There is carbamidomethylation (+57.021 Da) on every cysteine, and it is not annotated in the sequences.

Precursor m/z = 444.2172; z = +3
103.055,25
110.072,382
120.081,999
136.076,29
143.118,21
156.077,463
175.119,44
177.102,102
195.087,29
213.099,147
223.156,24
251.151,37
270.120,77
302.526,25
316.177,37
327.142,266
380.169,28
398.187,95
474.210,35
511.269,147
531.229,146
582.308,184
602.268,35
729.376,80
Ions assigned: 110.072 is immonium H; 120.081 is immonium F; 156.077 is y1; 195.087 is y2-H2O; 213.099 is y2; 223.156 is a2; 251.151 is b2; 270.120 is y3; 327.142 is y4; 398.187 is b3; 474.210 is y5; 511.269 is b4; 531.229 is y6; 582.308 is b5; 602.268 is y7; 729.376 is b6
Top candidate: HLM[Oxidation]LAFAGFGGGH (confidence 99%)
Modifications: oxidation on M3; Chemical formula: C61H87N17O15S; Cleavages seen: 11 of 12; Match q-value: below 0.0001; Source protein: Succinate dehydrogenase, cytochrome b556 subunit (sdhC, A0ACD4B9J3); Stretches of unproven order: H1-L2

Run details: Sample species: Microbacterium sp. Recorded for this sample: strain: HG3. Digestion of the proteins employed trypsin. The measurements were made on Q Exactive HF.